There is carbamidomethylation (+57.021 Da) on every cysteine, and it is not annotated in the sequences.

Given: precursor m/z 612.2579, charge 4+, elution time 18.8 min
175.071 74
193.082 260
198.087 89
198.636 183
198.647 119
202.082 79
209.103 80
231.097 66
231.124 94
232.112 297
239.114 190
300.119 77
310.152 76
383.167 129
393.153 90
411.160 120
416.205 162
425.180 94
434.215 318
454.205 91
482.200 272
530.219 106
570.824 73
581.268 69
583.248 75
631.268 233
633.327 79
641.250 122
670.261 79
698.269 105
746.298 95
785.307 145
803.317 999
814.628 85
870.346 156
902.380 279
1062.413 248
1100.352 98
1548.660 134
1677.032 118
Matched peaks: y(2) at 193.082, y(5) at 530.219, y(6) at 631.268, y(7) at 746.298, y(8) at 803.317, y(9) at 902.380, y(10) at 1062.413, y(2)-H2O at 175.071, y(8)-H2O at 785.307, y(8)-H2O++ at 393.153, b(4)-H2O at 434.215, internal SN at 202.082, internal HA at 209.103, internal TE at 231.097, internal TH at 239.114, internal THA at 310.152, internal GDTH at 411.160, internal DTHA at 425.180
Peptide candidates:
1) EGKHPTDSTSNTECVGDTHAESS (90%)
Modifications: only the fixed ones; Molecular formula: C95H148N30O44S; Calculated monoisotopic mass: 2444.9986 Da; Share of listed intensity explained: 57%; Cleavages seen: 7 of 22; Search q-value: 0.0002; Protein: C2H2-type domain-containing protein (A0A5K4F0M7); Protein positions: 560-582; Order taken from the database: E1-E13, H19-E21

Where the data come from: The biological material was derived from Schistosoma mansoni. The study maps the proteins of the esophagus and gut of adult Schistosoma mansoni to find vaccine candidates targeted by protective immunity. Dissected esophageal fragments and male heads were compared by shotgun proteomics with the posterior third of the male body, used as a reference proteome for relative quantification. Conditions of this sample: material: esophageal fragment; time: adult, 45 days after mouse infection. The sample was digested using trypsin.